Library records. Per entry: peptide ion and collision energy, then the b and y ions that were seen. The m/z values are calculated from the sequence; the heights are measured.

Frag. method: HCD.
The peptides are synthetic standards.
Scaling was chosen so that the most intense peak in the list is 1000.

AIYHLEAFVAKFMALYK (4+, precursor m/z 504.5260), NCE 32
147.113 ... 560 "y1"
185.128 ... 360 "b2"
310.176 ... 520 "y2"
423.260 ... 130 "y3"
450.754 ... 300 "y7^2"
485.251 ... 50 "b4"
486.273 ... 340 "y8^2"
494.297 ... 310 "y4"
535.807 ... 250 "y9^2"
556.637 ... 840 "y14^3"
609.341 ... 190 "y10^2"
610.992 ... 780 "y15^3"
625.338 ... 350 "y5"
644.860 ... 250 "y11^2"
648.687 ... 110 "y16^3"
709.381 ... 270 "y12^2"
727.377 ... 230 "b6"
765.923 ... 880 "y13^2"
772.406 ... 1000 "y6"
798.414 ... 270 "b7"
834.453 ... 210 "y14^2"
900.501 ... 360 "y7"
915.984 ... 40 "y15^2"
945.483 ... 60 "b8"
971.538 ... 490 "y8"
972.526 ... 270 "y16^2"
1044.551 ... 40 "b9"
1070.607 ... 50 "y9"

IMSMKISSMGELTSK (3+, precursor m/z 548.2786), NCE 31
147.113 ... 160 "y1"
234.145 ... 150 "y2"
245.132 ... 280 "b2"
332.164 ... 50 "b3"
335.193 ... 210 "y3"
383.194 ... 30 "y7^2"
448.277 ... 170 "y4"
463.204 ... 10 "b4"
533.758 ... 10 "b10^2"
577.319 ... 40 "y5"
590.816 ... 460 "y11^2"
634.341 ... 500 "y6"
656.336 ... 130 "y12^2"
699.852 ... 1000 "y13^2"
704.383 ... 20 "b6"
705.346 ... 30 "b13^2"
765.381 ... 980 "y7"
791.415 ... 20 "b7"
852.413 ... 220 "y8"
878.447 ... 50 "b8"
939.445 ... 780 "y9"
1052.529 ... 480 "y10"
1180.624 ... 100 "y11"
1311.665 ... 10 "y12"

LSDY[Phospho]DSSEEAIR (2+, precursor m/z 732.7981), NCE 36
175.119 ... 620 "y1"
201.123 ... 190 "b2"
288.203 ... 140 "y2"
316.150 ... 100 "b3"
359.240 ... 390 "y3"
488.283 ... 360 "y4"
559.180 ... 30 "b4"
617.325 ... 240 "y5"
704.357 ... 510 "y6"
791.389 ... 1000 "y7"
906.416 ... 740 "y8"
1149.446 ... 440 "y9"
1264.473 ... 360 "y10"
1351.505 ... 250 "y11"

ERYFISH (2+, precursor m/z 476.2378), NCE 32
156.077 ... 1000 "y1"
243.109 ... 250 "y2"
286.151 ... 50 "b2"
356.193 ... 20 "y3"
411.716 ... 40 "y6^2"
449.214 ... 40 "b3"
503.261 ... 10 "y4"
596.283 ... 220 "b4"
666.325 ... 20 "y5"
709.367 ... 200 "b5"
796.399 ... 260 "b6"

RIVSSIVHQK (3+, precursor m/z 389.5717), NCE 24
147.113 ... 80 "y1"
206.619 ... 100 "y3^2"
228.650 ... 20 "b4^2"
256.153 ... 220 "y4^2"
270.192 ... 170 "b2"
275.171 ... 180 "y2"
312.695 ... 110 "y5^2"
328.708 ... 10 "b6^2"
356.211 ... 60 "y6^2"
369.261 ... 240 "b3"
378.242 ... 20 "b7^2"
399.727 ... 40 "y7^2"
412.230 ... 570 "y3"
446.772 ... 40 "b8^2"
449.261 ... 20 "y8^2"
456.293 ... 200 "b4"
510.801 ... 60 "b9^2"
511.299 ... 940 "y4"
543.325 ... 1000 "b5"
624.383 ... 140 "y5"
656.409 ... 480 "b6"
711.415 ... 90 "y6"
755.477 ... 130 "b7"
798.447 ... 50 "y7"
892.536 ... 10 "b8"

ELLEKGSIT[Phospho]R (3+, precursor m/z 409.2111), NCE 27
175.119 ... 480 "y1"
235.112 ... 200 "y3^2"
243.134 ... 1000 "b2"
278.628 ... 70 "y4^2"
356.133 ... 110 "y2"
371.186 ... 470 "y6^2"
435.708 ... 480 "y7^2"
492.250 ... 710 "y8^2"
556.249 ... 130 "y4"
613.271 ... 570 "y5"
741.365 ... 200 "y6"

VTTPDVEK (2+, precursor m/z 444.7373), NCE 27
147.113 ... 110 "y1"
201.123 ... 340 "b2"
276.155 ... 70 "y2"
294.155 ... 180 "y5^2"
344.679 ... 150 "y6^2"
375.224 ... 110 "y3"
395.203 ... 20 "y7^2"
490.251 ... 90 "y4"
514.251 ... 20 "b5"
587.304 ... 890 "y5"
688.351 ... 1000 "y6"
789.399 ... 580 "y7"